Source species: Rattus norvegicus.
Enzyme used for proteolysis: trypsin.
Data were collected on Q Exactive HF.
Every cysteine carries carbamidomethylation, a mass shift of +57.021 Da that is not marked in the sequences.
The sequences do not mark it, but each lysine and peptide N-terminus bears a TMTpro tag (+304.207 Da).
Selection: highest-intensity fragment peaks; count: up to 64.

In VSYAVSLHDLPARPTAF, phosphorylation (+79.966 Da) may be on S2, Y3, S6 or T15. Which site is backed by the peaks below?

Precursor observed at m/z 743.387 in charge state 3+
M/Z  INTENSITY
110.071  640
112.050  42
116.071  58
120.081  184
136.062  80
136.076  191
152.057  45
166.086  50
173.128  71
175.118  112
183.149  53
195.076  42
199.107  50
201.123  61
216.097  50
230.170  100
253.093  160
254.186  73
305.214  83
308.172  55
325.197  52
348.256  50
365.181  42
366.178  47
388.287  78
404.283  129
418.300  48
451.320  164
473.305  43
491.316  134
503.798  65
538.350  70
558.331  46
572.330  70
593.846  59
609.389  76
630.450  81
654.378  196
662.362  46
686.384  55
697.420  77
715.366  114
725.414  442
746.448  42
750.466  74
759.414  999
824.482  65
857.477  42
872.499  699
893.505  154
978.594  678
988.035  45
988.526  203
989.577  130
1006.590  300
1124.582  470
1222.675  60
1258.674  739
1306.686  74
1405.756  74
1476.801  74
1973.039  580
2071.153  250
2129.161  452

S6 bears the modification, and the peptide is VSYAVS[Phospho]LHDLPARPTAF. b(3) at 654.378, b(4) at 725.414 and b(5) at 824.482 can be matched with the modification on S6, but not with it on Y3. Compatible with b(2) at 491.316, b(3) at 654.378 and b(4) at 725.414: S6. Not compatible: S2. Fits S6, not T15: y(7) at 759.414, y(8) at 872.499 and y(10) at 1124.582.

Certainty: high
Peak labels:
  110.071 imm H
  120.081 imm F
  136.076 imm Y
  166.086 y(1)
  199.107 int. PT
  253.093 int. HD
  305.214 tag ion
  325.197 int. PAR
  366.178 int. LHD
  404.283 b(1)
  473.305 b(2)-18
  491.316 b(2)
  572.330 b(8)-98^2+
  654.378 b(3)
  662.362 y(6)
  686.384 b(10)-98^2+
  697.420 a(4)
  725.414 b(4)
  759.414 y(7)
  824.482 b(5)
  872.499 y(8)
  893.505 b(6)-98
  1006.590 b(7)-98
  1124.582 y(10)
  1258.674 b(9)-98
  1306.686 y(12)-98
  1405.756 y(13)-98
  1476.801 y(14)-98